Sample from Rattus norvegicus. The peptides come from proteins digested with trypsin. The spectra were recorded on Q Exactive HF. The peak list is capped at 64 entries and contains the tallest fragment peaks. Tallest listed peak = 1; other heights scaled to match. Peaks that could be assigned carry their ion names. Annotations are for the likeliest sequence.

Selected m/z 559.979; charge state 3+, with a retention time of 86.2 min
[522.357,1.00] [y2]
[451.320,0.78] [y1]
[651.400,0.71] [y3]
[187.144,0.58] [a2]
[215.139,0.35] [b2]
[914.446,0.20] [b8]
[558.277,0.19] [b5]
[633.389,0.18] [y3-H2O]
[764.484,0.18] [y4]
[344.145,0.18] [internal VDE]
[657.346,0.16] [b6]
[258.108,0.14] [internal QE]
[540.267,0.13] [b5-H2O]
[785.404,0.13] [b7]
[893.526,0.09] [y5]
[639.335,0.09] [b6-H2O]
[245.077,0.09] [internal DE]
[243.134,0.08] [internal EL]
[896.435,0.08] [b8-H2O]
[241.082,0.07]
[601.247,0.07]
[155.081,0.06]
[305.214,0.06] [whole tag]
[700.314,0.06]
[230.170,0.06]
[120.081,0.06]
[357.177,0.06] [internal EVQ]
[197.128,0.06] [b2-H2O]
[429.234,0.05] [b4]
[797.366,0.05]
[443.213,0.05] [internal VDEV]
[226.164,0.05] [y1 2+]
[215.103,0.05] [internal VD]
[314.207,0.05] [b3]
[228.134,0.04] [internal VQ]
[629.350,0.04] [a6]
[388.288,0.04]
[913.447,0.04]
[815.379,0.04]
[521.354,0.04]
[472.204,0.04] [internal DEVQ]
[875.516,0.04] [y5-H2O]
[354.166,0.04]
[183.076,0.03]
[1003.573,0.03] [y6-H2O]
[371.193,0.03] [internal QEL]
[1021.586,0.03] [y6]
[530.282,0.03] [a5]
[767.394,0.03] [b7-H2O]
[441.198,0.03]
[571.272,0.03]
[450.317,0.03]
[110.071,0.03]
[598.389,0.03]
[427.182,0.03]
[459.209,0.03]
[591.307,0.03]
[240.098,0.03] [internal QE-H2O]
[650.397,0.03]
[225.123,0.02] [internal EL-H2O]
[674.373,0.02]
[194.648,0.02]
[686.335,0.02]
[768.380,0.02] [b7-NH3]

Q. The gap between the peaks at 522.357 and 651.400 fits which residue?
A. Observed 129.043, residue mass 129.043, matched to glutamate (E).

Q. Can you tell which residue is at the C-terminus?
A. Lysine, i.e. K.

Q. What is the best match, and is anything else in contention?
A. TLVDEVQELEAK[TMTpro] 0.99

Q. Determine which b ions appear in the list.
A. b2, b3, b4, b5, b6, b7 and b8.

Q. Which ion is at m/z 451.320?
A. Peak at m/z 451.320, assigned y1: the last residue (K), charge 1+.

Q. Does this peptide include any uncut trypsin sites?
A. Missed cleavages: none.